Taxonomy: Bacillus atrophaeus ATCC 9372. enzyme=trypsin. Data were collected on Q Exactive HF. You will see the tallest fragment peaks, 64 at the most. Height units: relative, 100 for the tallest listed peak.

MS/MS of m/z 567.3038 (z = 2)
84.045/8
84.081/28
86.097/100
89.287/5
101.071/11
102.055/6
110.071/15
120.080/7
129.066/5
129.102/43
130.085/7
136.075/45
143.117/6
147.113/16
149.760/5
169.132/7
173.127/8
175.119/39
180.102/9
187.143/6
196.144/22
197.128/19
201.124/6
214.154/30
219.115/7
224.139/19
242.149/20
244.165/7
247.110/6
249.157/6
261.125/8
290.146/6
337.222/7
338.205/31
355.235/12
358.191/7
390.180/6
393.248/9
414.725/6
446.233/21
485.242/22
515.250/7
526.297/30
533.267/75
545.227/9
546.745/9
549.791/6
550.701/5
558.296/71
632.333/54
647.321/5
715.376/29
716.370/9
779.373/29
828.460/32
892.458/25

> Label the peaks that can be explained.
m/z 84.045: imm. Q-NH3
m/z 86.097: imm. L/I
m/z 101.071: a1
m/z 175.119: y1
m/z 214.154: a2
m/z 219.115: int(M(+15.99)V-CO)
m/z 224.139: b2-H2O
m/z 242.149: b2
m/z 247.110: int(M(+15.99)V)
m/z 261.125: int(LM(+15.99))
m/z 290.146: y2
m/z 337.222: b3-H2O
m/z 338.205: b3-NH3
m/z 355.235: b3
m/z 446.233: y4
m/z 485.242: b4-NH3
m/z 515.250: y5-H2O
m/z 533.267: y5
m/z 558.296: p-H2O++
m/z 632.333: y6
m/z 715.376: y7-CH4SO
m/z 779.373: y7
m/z 828.460: y8-CH4SO
m/z 892.458: y8

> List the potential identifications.
QLLM(+15.99)VSGVDR
Match probability: 0.99
Also possible: none in contention

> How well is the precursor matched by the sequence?
Theoretical m/z 567.3028; mass error +1.8 ppm.

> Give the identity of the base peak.
The ion at m/z 86.097 is imm. L/I, corresponding to the immonium ion of leucine or isoleucine.

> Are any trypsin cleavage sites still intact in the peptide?
None were missed.

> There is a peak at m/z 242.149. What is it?
m/z 242.149, ion b2, the first 2 residues (QL), charge 1+.